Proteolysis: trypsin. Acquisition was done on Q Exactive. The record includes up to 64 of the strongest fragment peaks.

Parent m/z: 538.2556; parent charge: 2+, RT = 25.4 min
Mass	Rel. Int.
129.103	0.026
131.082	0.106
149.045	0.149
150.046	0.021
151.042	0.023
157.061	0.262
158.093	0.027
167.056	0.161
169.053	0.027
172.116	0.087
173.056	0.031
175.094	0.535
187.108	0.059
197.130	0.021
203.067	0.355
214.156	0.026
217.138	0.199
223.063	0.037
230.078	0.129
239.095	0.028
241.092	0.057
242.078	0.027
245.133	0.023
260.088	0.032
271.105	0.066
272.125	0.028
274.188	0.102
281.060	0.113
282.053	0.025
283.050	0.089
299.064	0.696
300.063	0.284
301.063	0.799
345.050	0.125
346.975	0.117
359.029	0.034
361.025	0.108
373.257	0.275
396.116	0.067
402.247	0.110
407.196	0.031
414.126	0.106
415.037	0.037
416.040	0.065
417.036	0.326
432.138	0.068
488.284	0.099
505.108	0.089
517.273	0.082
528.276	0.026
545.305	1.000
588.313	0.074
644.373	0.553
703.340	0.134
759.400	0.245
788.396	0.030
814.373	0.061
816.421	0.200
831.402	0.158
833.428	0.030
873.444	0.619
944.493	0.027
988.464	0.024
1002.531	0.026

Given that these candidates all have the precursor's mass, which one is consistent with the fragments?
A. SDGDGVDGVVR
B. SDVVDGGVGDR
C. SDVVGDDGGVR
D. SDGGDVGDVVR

Option D, SDGGDVGDVVR. Number of matched b and y ions: 10 for A, 3 for B, 4 for C and 12 for D.

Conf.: almost certain
Fragment annotation: 158.093 (y1-NH3); 203.067 (b2); 230.078 (int(DGG)); 242.078 (b3-H2O); 260.088 (b3); 272.125 (int(GDV)); 274.188 (y2); 373.257 (y3); 414.126 (b5-H2O); 432.138 (b5); 488.284 (y4); 528.276 (y5-NH3); 545.305 (y5); 644.373 (y6); 759.400 (y7); 816.421 (y8); 873.444 (y9); 988.464 (y10)